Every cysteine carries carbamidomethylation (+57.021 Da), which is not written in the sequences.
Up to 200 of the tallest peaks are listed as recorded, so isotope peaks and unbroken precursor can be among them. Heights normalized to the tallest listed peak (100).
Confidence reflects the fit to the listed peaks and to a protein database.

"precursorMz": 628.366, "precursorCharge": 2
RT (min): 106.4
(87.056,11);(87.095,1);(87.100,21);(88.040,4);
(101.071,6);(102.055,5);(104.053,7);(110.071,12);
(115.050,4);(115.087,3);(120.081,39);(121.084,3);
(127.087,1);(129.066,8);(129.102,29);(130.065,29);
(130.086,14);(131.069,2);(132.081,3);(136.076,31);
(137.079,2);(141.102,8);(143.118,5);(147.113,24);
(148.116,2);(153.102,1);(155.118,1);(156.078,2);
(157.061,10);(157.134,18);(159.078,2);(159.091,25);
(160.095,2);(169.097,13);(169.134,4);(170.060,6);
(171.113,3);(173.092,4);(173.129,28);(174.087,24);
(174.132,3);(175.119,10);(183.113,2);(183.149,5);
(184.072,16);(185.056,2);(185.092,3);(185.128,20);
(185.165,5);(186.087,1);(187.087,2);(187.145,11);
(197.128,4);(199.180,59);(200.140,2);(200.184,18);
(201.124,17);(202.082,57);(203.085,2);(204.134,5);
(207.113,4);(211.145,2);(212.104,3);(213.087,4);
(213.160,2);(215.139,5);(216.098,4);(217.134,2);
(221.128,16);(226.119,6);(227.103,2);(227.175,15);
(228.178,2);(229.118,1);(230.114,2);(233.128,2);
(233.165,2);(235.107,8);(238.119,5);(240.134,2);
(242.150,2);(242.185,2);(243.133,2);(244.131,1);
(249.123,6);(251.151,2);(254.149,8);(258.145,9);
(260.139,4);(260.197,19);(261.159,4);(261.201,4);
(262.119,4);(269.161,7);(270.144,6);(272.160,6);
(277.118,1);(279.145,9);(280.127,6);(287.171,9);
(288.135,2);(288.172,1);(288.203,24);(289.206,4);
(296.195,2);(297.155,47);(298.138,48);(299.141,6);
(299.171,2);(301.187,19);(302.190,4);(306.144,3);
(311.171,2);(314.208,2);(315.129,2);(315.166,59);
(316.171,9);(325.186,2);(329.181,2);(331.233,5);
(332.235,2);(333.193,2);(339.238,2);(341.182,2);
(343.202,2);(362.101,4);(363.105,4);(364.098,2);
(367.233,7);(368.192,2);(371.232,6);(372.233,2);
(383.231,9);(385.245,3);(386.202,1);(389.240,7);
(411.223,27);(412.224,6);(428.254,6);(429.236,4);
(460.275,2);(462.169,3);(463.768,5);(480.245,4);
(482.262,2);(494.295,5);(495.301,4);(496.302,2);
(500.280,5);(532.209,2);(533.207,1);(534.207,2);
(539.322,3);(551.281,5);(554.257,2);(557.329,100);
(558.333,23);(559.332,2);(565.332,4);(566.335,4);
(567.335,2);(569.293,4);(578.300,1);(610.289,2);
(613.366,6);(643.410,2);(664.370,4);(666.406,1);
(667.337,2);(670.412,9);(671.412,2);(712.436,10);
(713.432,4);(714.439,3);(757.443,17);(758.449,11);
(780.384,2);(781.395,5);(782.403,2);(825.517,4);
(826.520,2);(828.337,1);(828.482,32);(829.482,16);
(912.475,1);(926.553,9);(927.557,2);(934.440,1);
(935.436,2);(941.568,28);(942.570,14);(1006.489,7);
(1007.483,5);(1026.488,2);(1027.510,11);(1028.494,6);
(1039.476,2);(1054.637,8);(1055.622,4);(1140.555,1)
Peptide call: NSILASIPAELK
Reliability: secure
Alternative assignments: -
Modifications: none; Chemical formula: C56H98N14O18; Intensity explained: 58%; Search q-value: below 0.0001; Protein: PPIase cyclophilin-type domain-containing protein (CYP48, I1KE04); Location: 162-173; Precursor neutral mass: 1254.717 Da
Ions assigned:
m/z 87.056: a1
m/z 102.055: E immonium
m/z 129.102: y1-H2O
m/z 130.086: y1-NH3
m/z 141.102: PA-CO internal
m/z 147.113: y1
m/z 148.116: y1 13C
m/z 157.134: LA-CO internal
m/z 159.078: AS internal
m/z 169.097: PA internal
m/z 173.129: SI-CO internal
m/z 174.087: a2
m/z 174.132: SI-CO internal 13C
m/z 183.113: SI-H2O internal
m/z 183.149: IP-CO internal
m/z 184.072: b2-H2O
m/z 185.056: b2-NH3
m/z 185.128: LA internal
m/z 199.180: IL-CO internal
m/z 200.184: IL-CO internal 13C
m/z 201.124: SI internal
m/z 202.082: b2
m/z 203.085: b2 13C
m/z 211.145: IP internal
m/z 215.139: EL-CO internal
m/z 227.175: IL internal
m/z 228.178: IL internal 13C
m/z 242.185: y2-H2O
m/z 243.133: EL internal
m/z 254.149: LAS-H2O internal
m/z 260.197: y2
m/z 261.201: y2 13C
m/z 272.160: LAS internal
m/z 287.171: a3
m/z 288.172: a3 13C
m/z 296.195: SIL-H2O internal
m/z 297.155: b3-H2O
m/z 298.138: b3-NH3
m/z 299.141: b3-NH3 13C
m/z 314.208: SIL internal
m/z 315.166: b3
m/z 316.171: b3 13C
m/z 371.232: y3-H2O
m/z 372.233: y3-H2O 13C
m/z 385.245: SILA internal
m/z 389.240: y3
m/z 411.223: b4-NH3
m/z 412.224: b4-NH3 13C
m/z 428.254: b4
m/z 460.275: y4
m/z 482.262: b5-NH3
m/z 539.322: y5-H2O
m/z 557.329: y5
m/z 558.333: y5 13C
m/z 559.332: y5 13C2
m/z 569.293: b6-NH3
m/z 670.412: y6
m/z 671.412: y6 13C
m/z 757.443: y7
m/z 758.449: y7 13C
m/z 828.482: y8
m/z 829.482: y8 13C
m/z 941.568: y9
m/z 942.570: y9 13C

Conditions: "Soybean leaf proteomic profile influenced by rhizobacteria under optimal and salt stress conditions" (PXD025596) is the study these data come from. The sample was sourced from Glycine max. Leaf protein extracted with a plant total protein kit after methanol/acetone washes, tryptic digestion, shotgun LC-MS/MS on Orbitrap, Mascot search against soybean RefSeq. Recorded for this sample: material: leaf; setting: growth chamber, vermiculite; time: 28 days after planting. Proteins were cut into peptides with trypsin. Data acquired on Q Exactive HF.